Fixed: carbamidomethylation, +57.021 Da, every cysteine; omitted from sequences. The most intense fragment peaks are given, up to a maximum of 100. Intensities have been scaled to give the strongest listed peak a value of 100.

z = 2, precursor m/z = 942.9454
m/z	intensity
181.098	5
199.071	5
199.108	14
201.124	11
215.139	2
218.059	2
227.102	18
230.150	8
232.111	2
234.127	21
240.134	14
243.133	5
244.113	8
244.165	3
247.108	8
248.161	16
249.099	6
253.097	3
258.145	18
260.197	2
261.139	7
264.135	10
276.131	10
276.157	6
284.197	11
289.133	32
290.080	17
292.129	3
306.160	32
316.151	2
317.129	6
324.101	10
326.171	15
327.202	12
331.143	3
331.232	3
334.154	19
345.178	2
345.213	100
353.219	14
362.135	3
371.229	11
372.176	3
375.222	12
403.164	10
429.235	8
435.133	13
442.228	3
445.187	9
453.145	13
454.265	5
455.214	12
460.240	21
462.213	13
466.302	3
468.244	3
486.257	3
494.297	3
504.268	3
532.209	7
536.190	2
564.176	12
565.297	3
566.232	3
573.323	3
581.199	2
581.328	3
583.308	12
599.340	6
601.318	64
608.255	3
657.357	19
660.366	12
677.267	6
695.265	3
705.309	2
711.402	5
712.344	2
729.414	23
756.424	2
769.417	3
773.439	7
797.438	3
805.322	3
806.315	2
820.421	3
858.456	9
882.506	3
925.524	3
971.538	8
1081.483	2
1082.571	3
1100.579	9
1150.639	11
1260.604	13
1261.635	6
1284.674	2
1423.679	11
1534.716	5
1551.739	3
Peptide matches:
  WFQYCELEKPEVEK | 99%
Mods: only the fixed ones | Formula: C87H125N19O26S | Monoisotopic mass: 1883.8764 Da | Precursor error: -0.1 ppm | Matched intensity: 42% | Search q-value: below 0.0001 | From protein: Dynein heavy chain (LMXM_13_1650, E9API9) | Neutral mass: 1883.876 Da | Order not shown by the fragments: W1-F2, E13-K14
Peaks accounted for: y2-H2O (258.145), y2 (276.157), a2 (306.160), int PEV (326.171), b2 (334.154), int LEK-H2O (353.219), int LEK (371.229), int ELE (372.176), y3 (375.222), int CEL (403.164), int YCE-H2O (435.133), b3-NH3 (445.187), int YCE (453.145), int KPEV (454.265), int PEVE (455.214), b3 (462.213), y4-H2O (486.257), y4 (504.268), int CELE (532.209), int YCEL (566.232), int QYCE (581.199), y5-H2O (583.308), y5 (601.318), b4-NH3 (608.255), y6-H2O (711.402), y11(2+) (712.344), y6 (729.414), y7 (858.456), y8 (971.538), y9-H2O (1082.571), y9 (1100.579), y10 (1260.604), y11 (1423.679), y12-NH3 (1534.716), y12 (1551.739)
Apparently also in the isolation window: CGINYQPPTVVPGGDLAK/2 at m/z 943.48, with b2 (218.059), b3 (331.143), y3 (331.232), y7 (657.357), y8 (756.424), y12 (1150.639)

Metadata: Sample source (organism): Leishmania mexicana MHOM/GT/2001/U1103. Sample details: strain: MHOM/GT/2001/U1103 Cas9 T7; material: flagellar skeletons (axonemes) of promastigotes; genotype: parental (Cas9 T7); extract: detergent- and salt-insoluble flagellar skeleton fraction. Proteins were digested with trypsin. Fragmentation: HCD; instrument: Q Exactive.